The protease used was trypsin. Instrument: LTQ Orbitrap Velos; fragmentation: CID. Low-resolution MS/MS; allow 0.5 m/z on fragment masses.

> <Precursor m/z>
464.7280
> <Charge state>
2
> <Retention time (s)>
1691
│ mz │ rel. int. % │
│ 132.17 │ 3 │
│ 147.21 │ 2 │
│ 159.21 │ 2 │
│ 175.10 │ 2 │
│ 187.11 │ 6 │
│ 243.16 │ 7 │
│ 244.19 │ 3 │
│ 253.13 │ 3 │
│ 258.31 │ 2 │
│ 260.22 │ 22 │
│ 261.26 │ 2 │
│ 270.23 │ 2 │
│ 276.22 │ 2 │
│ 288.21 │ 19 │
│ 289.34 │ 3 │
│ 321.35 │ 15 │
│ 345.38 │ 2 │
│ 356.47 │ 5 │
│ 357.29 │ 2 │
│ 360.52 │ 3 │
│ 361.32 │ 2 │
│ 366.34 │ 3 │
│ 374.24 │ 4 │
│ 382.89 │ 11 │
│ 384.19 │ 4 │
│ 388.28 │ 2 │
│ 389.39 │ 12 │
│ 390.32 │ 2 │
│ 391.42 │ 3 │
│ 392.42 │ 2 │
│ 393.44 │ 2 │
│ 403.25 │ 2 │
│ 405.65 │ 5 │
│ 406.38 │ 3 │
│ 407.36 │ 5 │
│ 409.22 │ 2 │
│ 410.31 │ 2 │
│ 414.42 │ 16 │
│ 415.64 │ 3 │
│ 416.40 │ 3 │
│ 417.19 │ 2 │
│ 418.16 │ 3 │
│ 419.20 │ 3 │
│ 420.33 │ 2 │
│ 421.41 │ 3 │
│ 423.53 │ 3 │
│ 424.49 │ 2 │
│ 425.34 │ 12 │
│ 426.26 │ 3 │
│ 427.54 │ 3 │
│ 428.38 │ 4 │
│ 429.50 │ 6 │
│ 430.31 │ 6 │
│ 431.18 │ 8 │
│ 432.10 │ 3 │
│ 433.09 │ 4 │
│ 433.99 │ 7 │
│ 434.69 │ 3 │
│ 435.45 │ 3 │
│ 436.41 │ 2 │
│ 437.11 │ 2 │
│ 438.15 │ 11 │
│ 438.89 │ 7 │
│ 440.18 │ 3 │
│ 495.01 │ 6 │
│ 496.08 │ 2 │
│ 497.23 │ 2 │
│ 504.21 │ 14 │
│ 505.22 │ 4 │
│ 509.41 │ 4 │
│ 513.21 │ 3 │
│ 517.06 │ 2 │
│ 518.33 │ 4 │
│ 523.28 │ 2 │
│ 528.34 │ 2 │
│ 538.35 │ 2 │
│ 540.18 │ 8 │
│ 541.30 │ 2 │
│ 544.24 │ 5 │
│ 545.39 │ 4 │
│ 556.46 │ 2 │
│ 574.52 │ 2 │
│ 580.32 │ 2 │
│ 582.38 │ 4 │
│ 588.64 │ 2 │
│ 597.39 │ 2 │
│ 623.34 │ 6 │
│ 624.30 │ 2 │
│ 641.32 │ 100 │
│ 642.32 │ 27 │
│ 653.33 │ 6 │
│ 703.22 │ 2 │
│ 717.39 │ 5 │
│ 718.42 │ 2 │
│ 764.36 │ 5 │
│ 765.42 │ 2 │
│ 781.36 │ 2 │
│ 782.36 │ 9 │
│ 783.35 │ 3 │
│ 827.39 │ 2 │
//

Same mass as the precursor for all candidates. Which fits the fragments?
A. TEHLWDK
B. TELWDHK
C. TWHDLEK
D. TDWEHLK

Option C.

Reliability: 99%
Peaks accounted for:
- y1, 147.21
- y2, 276.22
- y3, 389.39
- y4, 504.21
- y5, 641.32
- y5++, 321.35
- y6, 827.39
- y6++, 414.42
- b2, 288.21
- b3, 425.34
- b4, 540.18
- b5, 653.33
- b6, 782.36
- y5-H2O, 623.34
- b2-H2O, 270.23
- b6-H2O, 764.36
- b6-H2O++, 382.89
- a2, 260.22
- imm(W), 159.21
- y3 isotope, 390.32
- b3 isotope, 426.26
- y4 isotope, 505.22
- b4 isotope, 541.30
- y5 isotope, 642.32
- b6-H2O isotope, 765.42
- b6 isotope, 783.35